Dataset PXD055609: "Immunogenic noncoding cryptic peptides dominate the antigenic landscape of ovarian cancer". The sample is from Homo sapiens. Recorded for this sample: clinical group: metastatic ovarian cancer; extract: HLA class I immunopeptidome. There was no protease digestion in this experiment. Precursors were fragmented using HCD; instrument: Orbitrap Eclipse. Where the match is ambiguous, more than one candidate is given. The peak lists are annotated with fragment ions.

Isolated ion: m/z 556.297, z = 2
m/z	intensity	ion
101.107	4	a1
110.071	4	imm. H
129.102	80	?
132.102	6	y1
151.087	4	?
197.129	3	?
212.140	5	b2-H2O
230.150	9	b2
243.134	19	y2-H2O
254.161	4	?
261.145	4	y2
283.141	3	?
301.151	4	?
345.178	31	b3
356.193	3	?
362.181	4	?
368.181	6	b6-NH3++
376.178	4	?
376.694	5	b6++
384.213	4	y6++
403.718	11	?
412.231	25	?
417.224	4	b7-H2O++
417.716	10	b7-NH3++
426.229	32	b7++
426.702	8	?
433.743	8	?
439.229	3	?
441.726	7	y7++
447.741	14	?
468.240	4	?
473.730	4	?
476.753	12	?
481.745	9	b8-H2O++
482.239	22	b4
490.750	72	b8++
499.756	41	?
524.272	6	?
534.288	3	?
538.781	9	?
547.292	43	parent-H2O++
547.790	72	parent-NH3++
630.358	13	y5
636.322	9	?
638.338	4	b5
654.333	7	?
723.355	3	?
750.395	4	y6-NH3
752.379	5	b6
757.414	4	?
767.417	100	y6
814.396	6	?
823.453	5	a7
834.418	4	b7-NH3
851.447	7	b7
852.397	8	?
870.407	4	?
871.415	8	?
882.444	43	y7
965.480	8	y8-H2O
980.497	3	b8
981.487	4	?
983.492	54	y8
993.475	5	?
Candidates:
  KTDHRNVEL 0.99
Mods: none
Backbone bonds with an ion: 8 of 8
Protein: U3 small nucleolar ribonucleoprotein protein IMP4 (IMP4, Q96G21)
Protein positions: 236-244
Observed mass: 1110.579 Da
Residues whose order the peaks leave open: none